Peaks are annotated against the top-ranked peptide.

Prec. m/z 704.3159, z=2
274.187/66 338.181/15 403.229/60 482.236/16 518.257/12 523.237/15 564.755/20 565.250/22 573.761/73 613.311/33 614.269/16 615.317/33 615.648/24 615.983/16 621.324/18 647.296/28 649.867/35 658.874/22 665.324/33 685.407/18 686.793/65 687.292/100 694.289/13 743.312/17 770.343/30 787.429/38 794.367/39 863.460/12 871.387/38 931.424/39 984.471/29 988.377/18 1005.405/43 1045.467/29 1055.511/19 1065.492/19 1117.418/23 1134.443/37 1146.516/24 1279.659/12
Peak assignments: 274.187 = y2 | 403.229 = y3 | 518.257 = y4 | 665.324 = y5 | 794.367 = y6 | 931.424 = y7 | 1045.467 = y8 | 523.237 = y8++ | 1146.516 = y9 | 573.761 = y9++ | 647.296 = y10++ | 614.269 = b5 | 743.312 = b6 | 1005.405 = b8 | 1134.443 = b9 | 564.755 = y9-H2O++ | 565.250 = y9-NH3++ | 988.377 = b8-NH3 | 1117.418 = b9-NH3
Candidates, best first: {"NFTNHQ[+0.9840]FDQ[+0.9840]VR": "almost certain"}
Modifications: deamidation on Q6 and deamidation on Q9; Elemental formula: C61H86N18O21; Calculated mass: 1406.6215 Da; Precursor error: -3.0 ppm; Bonds covered: 9 of 10; Measured neutral mass: 1406.617 Da; Order taken from the database: V10-R11

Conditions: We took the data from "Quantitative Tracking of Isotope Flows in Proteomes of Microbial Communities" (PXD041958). Conditions of this sample: organism: acid mine drainage microbial community; material: biofilm; time: time point 0; setting: laboratory bioreactor, 40 °C, aerobic. The enzyme used for digestion was trypsin. The mass spectrometer used was LTQ Orbitrap Velos, with CID as the fragmentation method.